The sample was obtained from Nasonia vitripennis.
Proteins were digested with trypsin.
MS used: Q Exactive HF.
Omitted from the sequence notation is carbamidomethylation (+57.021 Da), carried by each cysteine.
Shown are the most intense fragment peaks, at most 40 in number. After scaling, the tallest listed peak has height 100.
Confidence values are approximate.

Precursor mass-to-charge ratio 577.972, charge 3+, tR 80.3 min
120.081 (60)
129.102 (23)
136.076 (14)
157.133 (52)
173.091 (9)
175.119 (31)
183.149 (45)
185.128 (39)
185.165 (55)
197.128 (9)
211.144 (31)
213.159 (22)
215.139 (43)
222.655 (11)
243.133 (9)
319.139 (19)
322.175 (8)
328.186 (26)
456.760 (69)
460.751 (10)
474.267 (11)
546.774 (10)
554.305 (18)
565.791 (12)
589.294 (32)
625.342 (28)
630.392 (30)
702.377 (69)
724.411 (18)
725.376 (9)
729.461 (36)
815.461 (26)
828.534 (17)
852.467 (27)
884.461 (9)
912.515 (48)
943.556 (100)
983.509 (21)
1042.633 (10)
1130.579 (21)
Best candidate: ALVNGFFMQVAHLER
Assignment confidence: 99%
Monoisotopic mass: 1730.8926 Da; Backbone bonds with an ion: 8 of 14; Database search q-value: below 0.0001; Species: Nasonia vitripennis; Order not fixed by the main ion series: A1-L2, V3-F6, H12-E14
Labelled peaks: 120.081 immonium F | 157.133 a2 | 175.119 y1 | 185.128 b2 | 319.139 internal-NGF | 554.305 y4 | 565.791 y9++ | 625.342 y5 | 724.411 y6 | 852.467 y7 | 983.509 y8 | 1130.579 y9
Probably mixed in: IVDVVTQLLR (2+), giving 213.159 b2 | 328.186 b3 | 630.392 y5 | 729.461 y6 | 828.534 y7 | 943.556 y8